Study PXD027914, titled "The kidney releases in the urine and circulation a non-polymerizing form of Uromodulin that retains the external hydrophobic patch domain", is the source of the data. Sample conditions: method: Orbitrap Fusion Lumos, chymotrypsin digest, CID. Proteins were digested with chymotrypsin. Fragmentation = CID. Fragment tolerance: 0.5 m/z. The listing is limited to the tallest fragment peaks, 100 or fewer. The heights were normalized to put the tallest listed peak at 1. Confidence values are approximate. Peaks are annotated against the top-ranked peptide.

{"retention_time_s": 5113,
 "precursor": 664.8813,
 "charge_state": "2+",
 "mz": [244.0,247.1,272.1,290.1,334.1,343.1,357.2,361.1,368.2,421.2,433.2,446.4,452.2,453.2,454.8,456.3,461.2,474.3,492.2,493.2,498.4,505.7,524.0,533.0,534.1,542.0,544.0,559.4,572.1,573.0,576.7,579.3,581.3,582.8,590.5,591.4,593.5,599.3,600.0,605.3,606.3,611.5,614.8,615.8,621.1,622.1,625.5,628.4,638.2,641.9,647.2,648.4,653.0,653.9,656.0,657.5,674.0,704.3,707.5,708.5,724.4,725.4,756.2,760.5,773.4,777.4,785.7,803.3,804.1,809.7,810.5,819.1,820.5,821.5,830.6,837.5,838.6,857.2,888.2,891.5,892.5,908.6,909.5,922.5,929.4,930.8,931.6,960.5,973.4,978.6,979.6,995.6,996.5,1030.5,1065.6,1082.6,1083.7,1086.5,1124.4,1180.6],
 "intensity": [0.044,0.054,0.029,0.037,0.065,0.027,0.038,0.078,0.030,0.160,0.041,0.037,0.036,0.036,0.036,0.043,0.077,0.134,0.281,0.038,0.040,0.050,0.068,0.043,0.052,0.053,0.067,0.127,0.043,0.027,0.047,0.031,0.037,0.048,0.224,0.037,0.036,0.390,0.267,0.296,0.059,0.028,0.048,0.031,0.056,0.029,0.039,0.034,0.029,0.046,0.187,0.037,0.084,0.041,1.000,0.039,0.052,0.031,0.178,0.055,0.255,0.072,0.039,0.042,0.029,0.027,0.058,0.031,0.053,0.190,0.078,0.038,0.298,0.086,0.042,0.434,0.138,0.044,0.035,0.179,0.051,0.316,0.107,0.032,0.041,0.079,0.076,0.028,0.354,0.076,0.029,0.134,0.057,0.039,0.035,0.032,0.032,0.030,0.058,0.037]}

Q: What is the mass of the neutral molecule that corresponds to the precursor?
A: Neutral mass: 1327.748 Da; formula: (m/z − 1.00728) × 2.

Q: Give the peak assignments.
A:
247.1	y2
334.1	y3
421.2	y4
492.2	y5
605.3	y6
704.3	y7
973.4	y9
1030.5	y10
625.5	b6
724.4	b7
837.5	b8
908.6	b9
995.6	b10
1082.6	b11
599.3	b12 2+
474.3	y5-H2O
707.5	b7-NH3
820.5	b8-NH3
891.5	b9-NH3
978.6	b10-NH3
1065.6	b11-NH3
1180.6	b12-NH3
590.5	b12-H2O 2+
656.0	prec-H2O 2+
493.2	y5 iso1
606.3	y6 iso1
708.5	b7-NH3 iso1
725.4	b7 iso1
821.5	b8-NH3 iso1
838.6	b8 iso1
892.5	b9-NH3 iso1
909.5	b9 iso1
979.6	b10-NH3 iso1
996.5	b10 iso1

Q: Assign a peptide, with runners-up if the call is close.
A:
* QGLGRLVIASSDL (very strong)

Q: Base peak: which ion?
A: The m/z 656.0 peak is prec-H2O 2+, meaning the whole peptide after loss of water.

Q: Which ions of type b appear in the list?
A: b6, b7, b8, b9, b10, b11 and b12.

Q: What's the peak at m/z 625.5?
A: You are looking at b6 at m/z 625.5, which corresponds to the first 6 residues (QGLGRL), charge 1+.